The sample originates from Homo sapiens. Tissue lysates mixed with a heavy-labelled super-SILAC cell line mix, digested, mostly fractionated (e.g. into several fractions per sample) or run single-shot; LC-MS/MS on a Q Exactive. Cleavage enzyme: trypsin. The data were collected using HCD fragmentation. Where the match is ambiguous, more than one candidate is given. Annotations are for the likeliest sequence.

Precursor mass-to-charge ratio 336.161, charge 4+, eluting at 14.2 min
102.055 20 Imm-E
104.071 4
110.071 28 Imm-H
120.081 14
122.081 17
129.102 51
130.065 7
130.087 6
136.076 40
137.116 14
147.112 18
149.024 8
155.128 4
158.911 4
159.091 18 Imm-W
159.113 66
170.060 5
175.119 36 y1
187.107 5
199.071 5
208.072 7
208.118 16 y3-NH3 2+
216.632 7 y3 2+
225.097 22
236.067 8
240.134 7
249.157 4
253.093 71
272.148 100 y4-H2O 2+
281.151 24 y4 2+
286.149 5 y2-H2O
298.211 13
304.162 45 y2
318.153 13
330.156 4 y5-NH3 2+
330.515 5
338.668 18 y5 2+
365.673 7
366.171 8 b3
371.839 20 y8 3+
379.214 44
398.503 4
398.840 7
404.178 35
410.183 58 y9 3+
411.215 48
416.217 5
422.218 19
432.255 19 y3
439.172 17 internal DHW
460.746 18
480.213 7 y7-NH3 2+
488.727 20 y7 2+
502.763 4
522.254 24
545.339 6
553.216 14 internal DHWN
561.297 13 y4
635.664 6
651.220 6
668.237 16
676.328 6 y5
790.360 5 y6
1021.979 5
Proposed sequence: IDHWNN(deam)EKER (98%)
Elemental formula: C57H84N18O20
Calculated monoisotopic mass: 1340.6109 Da
Share of listed intensity explained: 43%
Protein: Tumor protein p63-regulated gene 1 protein (TPRG1, Q6ZUI0)
Location: 102-111
Species: Homo sapiens
Stretches of unproven order: none